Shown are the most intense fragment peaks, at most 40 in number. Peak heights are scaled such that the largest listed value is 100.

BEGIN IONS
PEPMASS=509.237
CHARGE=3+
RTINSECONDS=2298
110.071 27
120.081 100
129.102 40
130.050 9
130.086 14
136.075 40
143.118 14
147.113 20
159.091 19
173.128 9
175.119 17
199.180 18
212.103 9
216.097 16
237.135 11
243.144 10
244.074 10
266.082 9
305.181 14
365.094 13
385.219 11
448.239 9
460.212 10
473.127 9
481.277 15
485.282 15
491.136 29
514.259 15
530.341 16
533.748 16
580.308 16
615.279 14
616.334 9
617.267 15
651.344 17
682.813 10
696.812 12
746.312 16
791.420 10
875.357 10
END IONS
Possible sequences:
  RLDECEEAFQGTK: very strong
Mods: none | Elemental formula: C63H100N18O24S | Bonds covered: 8 of 12 | Source protein: Proteasome activator complex subunit 3 (PSME3, P61289) | Residues: 88-100 | Species: Homo sapiens | Measured neutral mass: 1524.689 Da | Order not shown by the fragments: R1-D3, F9-Q10, G11-T12
Explained peaks: immonium F (120.081) | y1-H2O (129.102) | y1-NH3 (130.086) | y1 (147.113) | y3 (305.181) | b3 (385.219) | b4 (514.259) | y5 (580.308) | b5 (617.267) | y6 (651.344) | b6 (746.312) | b7 (875.357)

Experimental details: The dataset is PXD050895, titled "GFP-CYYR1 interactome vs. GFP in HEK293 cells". Source organism: Homo sapiens. Recorded for this sample: strain: HEK293; material: cell lysate; extract: GFP-Trap affinity pull-down. Cleaved with trypsin. Acquisition details: instrument Q Exactive HF-X, fragmentation HCD.